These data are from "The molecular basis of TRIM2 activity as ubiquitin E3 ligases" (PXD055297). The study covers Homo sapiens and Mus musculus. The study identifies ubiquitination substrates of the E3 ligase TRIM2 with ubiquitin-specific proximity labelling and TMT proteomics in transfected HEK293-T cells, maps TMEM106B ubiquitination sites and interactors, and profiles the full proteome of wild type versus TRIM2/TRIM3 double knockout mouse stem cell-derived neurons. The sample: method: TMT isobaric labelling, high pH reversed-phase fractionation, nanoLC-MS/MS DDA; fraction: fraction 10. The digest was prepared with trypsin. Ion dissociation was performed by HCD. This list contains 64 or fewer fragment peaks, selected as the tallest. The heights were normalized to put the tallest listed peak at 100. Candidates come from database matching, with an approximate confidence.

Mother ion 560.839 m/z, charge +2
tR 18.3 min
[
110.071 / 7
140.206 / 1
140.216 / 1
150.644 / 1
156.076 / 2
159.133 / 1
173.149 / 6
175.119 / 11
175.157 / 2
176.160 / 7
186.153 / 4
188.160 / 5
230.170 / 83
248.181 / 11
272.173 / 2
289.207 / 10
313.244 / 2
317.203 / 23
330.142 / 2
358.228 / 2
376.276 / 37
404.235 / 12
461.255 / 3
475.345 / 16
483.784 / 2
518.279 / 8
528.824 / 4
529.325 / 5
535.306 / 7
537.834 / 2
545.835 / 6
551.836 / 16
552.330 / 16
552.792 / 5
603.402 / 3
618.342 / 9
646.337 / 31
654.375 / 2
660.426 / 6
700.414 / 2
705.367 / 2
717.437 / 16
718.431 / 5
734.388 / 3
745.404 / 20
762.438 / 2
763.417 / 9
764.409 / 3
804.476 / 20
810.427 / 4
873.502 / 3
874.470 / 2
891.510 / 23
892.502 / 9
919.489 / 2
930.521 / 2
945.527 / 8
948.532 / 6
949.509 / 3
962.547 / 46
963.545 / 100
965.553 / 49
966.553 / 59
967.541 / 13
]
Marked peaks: 230.170 tag ion, 289.207 a1, 317.203 b1, 330.142 internal SGGQ, 376.276 y1, 404.235 b2, 461.255 b3, 475.345 y2, 518.279 b4, 551.836 precursor-H2O++, 552.330 precursor-NH3++, 603.402 y3, 618.342 a5, 646.337 b5, 660.426 y4, 700.414 y5-NH3, 745.404 b6, 804.476 y6
Leading candidate: (+229.16)-SSGGQVK(+229.16) - 0.99
Chemical formula: C42[13C]8H87N11[15N]2O15
Calculated monoisotopic mass: 1119.6654 Da
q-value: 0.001
Species: Mus musculus
Observed mass: 1119.663 Da
Order not fixed by the main ion series: none